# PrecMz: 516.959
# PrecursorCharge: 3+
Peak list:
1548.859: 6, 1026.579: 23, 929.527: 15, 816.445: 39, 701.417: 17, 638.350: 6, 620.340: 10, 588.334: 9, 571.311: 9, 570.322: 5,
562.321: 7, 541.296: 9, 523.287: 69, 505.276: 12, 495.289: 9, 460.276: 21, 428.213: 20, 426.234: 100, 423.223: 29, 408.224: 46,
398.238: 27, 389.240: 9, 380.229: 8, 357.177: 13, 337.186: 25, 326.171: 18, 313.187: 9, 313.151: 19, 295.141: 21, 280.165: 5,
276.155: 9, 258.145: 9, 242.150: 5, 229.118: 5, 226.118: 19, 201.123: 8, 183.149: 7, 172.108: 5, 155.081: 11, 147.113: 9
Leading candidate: PGASLPPLDLQALEK
ID confidence: 99%
Competing matches: none
PTMs: none; Molecular formula: C70H117N17O22; Share of listed intensity explained: 92%; Bonds covered: 13 of 14; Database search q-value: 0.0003
Ion assignments: y1 at 147.113 | b2 at 155.081 | internal SL at 201.123 | b3 at 226.118 | internal LD at 229.118 | internal LQ at 242.150 | y2-H2O at 258.145 | y2 at 276.155 | b4-H2O at 295.141 | b4 at 313.151 | internal LQA at 313.187 | internal PLD at 326.171 | internal DLQ at 357.177 | y3 at 389.240 | a5 at 398.238 | b5-H2O at 408.224 | internal PPLD at 423.223 | b5 at 426.234 | internal DLQA at 428.213 | y4 at 460.276 | a6 at 495.289 | b6-H2O at 505.276 | b6 at 523.287 | y10++ at 562.321 | y5-H2O at 570.322 | y5-NH3 at 571.311 | y5 at 588.334 | b7 at 620.340 | internal PLDLQA at 638.350 | y6 at 701.417 | y7 at 816.445 | y8 at 929.527 | y9 at 1026.579 | precursor at 1548.859

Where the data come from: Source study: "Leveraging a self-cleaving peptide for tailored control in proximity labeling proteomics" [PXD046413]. Organism of origin: Homo sapiens. The sample: material: cells; extract: streptavidin pull-down of biotinylated proteins. Protease for the digest: trypsin. Instrument | Q Exactive HF. Note that fragments of known charge are reported as if singly charged.